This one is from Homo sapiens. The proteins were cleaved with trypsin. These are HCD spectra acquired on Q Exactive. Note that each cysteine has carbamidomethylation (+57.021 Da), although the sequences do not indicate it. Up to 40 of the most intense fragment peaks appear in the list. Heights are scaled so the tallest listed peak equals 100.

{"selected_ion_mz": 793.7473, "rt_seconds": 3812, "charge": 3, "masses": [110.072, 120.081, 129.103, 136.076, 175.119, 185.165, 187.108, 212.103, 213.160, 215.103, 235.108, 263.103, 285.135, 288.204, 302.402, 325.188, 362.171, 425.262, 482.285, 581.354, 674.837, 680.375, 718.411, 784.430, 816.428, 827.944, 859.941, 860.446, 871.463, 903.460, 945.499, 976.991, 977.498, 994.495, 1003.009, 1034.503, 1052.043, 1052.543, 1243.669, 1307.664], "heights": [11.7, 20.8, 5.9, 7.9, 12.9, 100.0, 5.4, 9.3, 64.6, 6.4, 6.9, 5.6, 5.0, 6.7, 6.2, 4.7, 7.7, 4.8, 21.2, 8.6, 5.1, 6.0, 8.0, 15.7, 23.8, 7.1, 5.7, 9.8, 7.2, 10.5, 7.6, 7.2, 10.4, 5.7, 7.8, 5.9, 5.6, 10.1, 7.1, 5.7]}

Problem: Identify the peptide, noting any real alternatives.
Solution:
- VIVDFSSPNIAK[GG]EM[Oxidation]HVGHLR, 99%

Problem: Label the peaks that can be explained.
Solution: y1 +R = 175.119, y2 +L = 288.204, y3 +H = 425.262, y4 +G = 482.285, y5 +V = 581.354, y6 +H = 718.411, y8 +EM[Oxidation] = 994.495, y10 +AK[GG] = 1307.664, y13^2+ +PNI = 816.428, y14^2+ +S = 859.941, y15^2+ +S = 903.460, y16^2+ +F = 976.991, y17^2+ +D = 1034.503, b2 +VI = 213.160, y10-64 = 1243.669, y13-64^2+ = 784.430, y14-64^2+ = 827.944, y15-64^2+ = 871.463, a2 = 185.165, int VD-28 = 187.108, int PN = 212.103, int VD = 215.103, int FS = 235.108, int DF = 263.103, int PNI = 325.188, int VDF = 362.171, H immonium = 110.072, F immonium = 120.081, y14^2+ isotope = 860.446, y16^2+ isotope = 977.498

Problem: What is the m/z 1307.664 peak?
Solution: The ion at m/z 1307.664 is y10, corresponding to the last 10 residues (AKEMHVGHLR), charge 1+.